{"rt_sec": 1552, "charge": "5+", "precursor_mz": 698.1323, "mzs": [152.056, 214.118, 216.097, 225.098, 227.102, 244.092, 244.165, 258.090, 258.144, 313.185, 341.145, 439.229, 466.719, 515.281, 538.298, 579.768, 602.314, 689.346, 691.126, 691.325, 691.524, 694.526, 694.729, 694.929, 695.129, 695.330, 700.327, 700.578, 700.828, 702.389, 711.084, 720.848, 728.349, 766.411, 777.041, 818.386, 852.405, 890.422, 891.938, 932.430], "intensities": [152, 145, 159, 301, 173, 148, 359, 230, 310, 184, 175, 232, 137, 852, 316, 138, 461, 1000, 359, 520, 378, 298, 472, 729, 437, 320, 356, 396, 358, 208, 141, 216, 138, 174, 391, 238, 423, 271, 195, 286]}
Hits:
1. HSTIVLDTNDKESPTASKPC(cam)FPENESSPSSPK: probable, 90%
Modifications: carbamidomethylation on C20
Molecular formula: C147H232N40O56S
Precursor error: -0.2 ppm
Matched intensity: 74%
Ions assigned: y2 = 244.165; y5 = 515.281; y5^2 = 258.144; y6 = 602.314; y7 = 689.346; y8 = 818.386; y9 = 932.430; y9^2 = 466.719; y11^2 = 579.768; b2 = 225.098; b4 = 439.229; b5 = 538.298; b7 = 766.411; b13^2 = 720.848; b21^3 = 777.041; b23^3 = 852.405; b24^3 = 890.422; y3-18 = 313.185; precursor-18^5 = 694.526; precursor-17^5 = 694.729; int. TN = 216.097; int. PE = 227.102; int. EN = 244.092; int. PC(cam) = 258.090; int. PEN = 341.145; precursor-17^5 iso1 = 694.929; precursor-17^5 iso2 = 695.129; precursor-17^5 iso3 = 695.330

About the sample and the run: Enzyme: trypsin. For these spectra the fragmentation method was HCD.